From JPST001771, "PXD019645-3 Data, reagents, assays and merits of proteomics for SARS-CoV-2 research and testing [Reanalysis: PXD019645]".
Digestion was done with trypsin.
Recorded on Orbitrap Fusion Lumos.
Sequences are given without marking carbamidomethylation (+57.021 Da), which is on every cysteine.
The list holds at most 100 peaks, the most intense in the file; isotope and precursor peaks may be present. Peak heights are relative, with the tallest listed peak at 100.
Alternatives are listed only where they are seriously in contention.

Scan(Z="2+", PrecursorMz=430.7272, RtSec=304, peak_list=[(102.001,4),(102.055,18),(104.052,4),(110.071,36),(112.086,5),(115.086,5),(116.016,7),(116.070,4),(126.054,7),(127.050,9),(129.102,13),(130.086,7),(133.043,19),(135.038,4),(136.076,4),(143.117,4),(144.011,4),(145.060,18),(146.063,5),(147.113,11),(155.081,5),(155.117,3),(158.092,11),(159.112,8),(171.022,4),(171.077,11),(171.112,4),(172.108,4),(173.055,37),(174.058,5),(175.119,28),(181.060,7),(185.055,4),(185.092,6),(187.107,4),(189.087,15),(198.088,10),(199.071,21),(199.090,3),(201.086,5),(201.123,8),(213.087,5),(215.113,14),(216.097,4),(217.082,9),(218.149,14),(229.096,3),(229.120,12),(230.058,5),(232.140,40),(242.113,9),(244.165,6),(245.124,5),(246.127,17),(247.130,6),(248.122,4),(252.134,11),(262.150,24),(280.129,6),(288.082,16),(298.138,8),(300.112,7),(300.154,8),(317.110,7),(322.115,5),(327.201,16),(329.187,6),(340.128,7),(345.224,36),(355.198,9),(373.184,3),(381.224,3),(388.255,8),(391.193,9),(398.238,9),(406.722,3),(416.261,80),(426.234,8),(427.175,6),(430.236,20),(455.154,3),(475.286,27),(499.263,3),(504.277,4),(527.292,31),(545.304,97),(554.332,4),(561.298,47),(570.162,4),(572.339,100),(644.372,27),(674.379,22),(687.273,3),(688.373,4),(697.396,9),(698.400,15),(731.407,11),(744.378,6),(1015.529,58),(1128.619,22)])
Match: ESVEAIGR [confident]
Modified residues: none
Molecular formula: C35H61N11O14
Calculated mass: 859.4399 Da
Mass error: -0.1 ppm
Matched intensity: 34%
Bonds covered: 7 of 7
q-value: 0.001
Order not shown by the fragments: none
Annotated peaks: 545.304 y5+; 416.261 y4+; 232.140 y2+; 345.224 y3+; 527.292 y5-H2O+; 175.119 y1+; 644.372 y6+; 199.071 b2-H2O+; 102.055 a1+; 189.087 a2+; 215.113 y2-NH3+; 731.407 y7+; 158.092 y1-NH3+; 217.082 b2+; 298.138 b3-H2O+; 300.154 internal-VEA; 112.086 R-NH3 immonium